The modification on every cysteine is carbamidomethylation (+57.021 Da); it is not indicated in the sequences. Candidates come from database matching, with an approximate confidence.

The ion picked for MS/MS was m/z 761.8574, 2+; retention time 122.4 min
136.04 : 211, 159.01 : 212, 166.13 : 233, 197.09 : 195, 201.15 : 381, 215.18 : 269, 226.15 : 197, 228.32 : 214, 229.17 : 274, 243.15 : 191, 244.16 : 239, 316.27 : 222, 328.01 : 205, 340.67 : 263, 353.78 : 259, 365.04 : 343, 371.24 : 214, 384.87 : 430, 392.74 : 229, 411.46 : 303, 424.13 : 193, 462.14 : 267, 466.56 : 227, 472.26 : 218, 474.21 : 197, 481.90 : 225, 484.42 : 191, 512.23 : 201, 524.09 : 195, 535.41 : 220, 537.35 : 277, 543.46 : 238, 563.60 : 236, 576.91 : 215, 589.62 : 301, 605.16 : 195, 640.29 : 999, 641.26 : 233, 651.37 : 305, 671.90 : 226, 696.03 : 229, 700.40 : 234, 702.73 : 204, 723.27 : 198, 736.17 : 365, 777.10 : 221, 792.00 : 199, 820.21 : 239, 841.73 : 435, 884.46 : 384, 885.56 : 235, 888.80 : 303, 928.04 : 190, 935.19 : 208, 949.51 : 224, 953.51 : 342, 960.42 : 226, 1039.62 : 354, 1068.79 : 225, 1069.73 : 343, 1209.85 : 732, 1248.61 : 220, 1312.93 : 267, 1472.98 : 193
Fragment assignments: 640.29 (y_6), 884.46 (y_8), 201.15 (a_2), 736.17 (b_6), 953.51 (y_9-H3PO4), 229.17 (b_2), 543.46 (y_5), 885.56 (y_8 13C), 641.26 (y_6 13C), 472.26 (b_4)
Top candidate: DLQDS[Phospho]PFPSAPLR (secure, 99%)
Modified residues: phosphorylation on S5
Precursor error: +9.0 ppm
Matched intensity: 21%
Backbone bonds with an ion: 6 of 12
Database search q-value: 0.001
From protein: F-actin-capping protein subunit beta (CAP2, P13517)
Protein positions: 88-100
Neutral mass: 1521.700 Da
Stretches of unproven order: D1-L2, Q3-D4, S9-R13

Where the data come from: Sample: Saccharomyces cerevisiae. The study examines how the TORC1 regulators Ait1, Gcn2 and SEAC/GATOR tune TORC1 signalling in budding yeast as cells shift from glutamine to proline medium and then to complete nitrogen starvation. Phosphoproteomics, with total protein measured from the enrichment flow-through, is compared across mutant strains and nitrogen conditions. The protease used was trypsin. Mass spectrometer: Orbitrap Fusion Lumos. Fragment tolerance: 0.5 m/z.